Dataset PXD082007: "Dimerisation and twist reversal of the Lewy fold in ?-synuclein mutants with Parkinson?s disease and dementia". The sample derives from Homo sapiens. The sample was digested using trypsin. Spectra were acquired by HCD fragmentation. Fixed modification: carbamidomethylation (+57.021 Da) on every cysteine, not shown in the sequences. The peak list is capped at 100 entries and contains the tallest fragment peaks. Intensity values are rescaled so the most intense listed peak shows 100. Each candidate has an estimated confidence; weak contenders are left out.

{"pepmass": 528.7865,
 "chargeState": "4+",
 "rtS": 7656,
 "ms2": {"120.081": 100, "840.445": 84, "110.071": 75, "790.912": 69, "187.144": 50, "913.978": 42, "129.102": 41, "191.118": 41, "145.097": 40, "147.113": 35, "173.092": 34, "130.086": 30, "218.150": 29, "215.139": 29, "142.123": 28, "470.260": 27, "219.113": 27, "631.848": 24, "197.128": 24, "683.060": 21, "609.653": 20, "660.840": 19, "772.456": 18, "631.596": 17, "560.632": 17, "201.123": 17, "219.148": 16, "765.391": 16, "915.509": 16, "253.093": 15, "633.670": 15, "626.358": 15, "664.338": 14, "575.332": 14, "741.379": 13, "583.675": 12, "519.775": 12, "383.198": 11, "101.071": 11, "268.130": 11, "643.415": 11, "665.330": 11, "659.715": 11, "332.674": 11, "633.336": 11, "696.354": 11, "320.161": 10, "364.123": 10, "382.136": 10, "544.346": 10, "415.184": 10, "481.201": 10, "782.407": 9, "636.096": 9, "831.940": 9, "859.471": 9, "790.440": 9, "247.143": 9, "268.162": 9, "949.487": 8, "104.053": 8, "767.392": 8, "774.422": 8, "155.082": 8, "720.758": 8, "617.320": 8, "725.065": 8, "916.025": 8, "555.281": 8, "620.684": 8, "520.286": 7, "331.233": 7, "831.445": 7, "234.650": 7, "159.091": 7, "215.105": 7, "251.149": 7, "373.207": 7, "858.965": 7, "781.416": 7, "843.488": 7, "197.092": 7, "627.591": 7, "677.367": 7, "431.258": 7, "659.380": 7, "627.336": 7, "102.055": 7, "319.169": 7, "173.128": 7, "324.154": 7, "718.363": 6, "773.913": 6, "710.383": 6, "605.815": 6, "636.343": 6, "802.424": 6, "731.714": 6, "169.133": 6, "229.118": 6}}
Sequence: ITAFVVERGFGGITHGPPEK
Confidence: 0.99
PTMs: none; Molecular formula: C97H150N26O27; Precursor error: +0.2 ppm; Protein: Very long-chain specific acyl-CoA dehydrogenase, mitochondrial (ACADVL, P49748); Location: 279-298; Stretches of unproven order: I1-T2, E7-I13, H15-G16, P18-E19
Peak labels: [(102.055, "immonium E"), (110.071, "immonium H"), (120.081, "immonium F"), (129.102, "y1-H2O"), (130.086, "y1-NH3"), (145.097, "internal TA-CO"), (147.113, "y1"), (155.082, "internal GP"), (173.092, "internal TA"), (187.144, "a2"), (191.118, "internal AF-CO"), (197.128, "b2-H2O"), (201.123, "internal VE-CO"), (215.139, "b2"), (219.113, "internal AF"), (219.148, "internal FV-CO"), (229.118, "internal VE"), (247.143, "internal FV"), (268.162, "b3-H2O"), (320.161, "internal TAF"), (324.154, "internal PPE"), (332.674, "y6++"), (373.207, "y3"), (383.198, "y7++"), (470.260, "y4"), (560.632, "y16+++"), (609.653, "y17+++"), (633.336, "y18+++"), (633.670, "y18+++ isotope"), (664.338, "y6"), (741.379, "y14++"), (765.391, "y7"), (790.912, "y15++"), (831.445, "y16-H2O++"), (831.940, "y16-NH3++"), (840.445, "y16++"), (913.978, "y17++")]